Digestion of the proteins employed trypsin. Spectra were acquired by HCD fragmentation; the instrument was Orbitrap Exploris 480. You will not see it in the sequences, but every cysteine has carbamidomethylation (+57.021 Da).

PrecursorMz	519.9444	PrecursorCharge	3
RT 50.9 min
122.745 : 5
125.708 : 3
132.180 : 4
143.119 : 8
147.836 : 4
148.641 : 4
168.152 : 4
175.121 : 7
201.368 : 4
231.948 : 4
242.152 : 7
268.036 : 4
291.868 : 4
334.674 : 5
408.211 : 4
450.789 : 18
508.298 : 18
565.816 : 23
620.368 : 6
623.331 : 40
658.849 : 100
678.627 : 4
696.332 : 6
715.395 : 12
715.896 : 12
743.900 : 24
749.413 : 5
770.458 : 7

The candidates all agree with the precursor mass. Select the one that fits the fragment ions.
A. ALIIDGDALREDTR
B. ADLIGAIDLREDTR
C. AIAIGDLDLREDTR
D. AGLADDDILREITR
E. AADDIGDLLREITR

Option D. In terms of matched b and y ions, the counts are 2 for A, 2 for B, 2 for C, 9 for D and 4 for E.

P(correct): 0.99
Assigned peaks: 658.849 [y(11)++], 623.331 [y(10)++], 743.900 [y(13)++], 565.816 [y(9)++], 450.789 [y(7)++], 508.298 [y(8)++], 715.896 [y(12)++ 13C], 715.395 [y(12)++], 242.152 [b(3)+], 175.121 [y(1)+], 770.458 [y(6)-NH3+]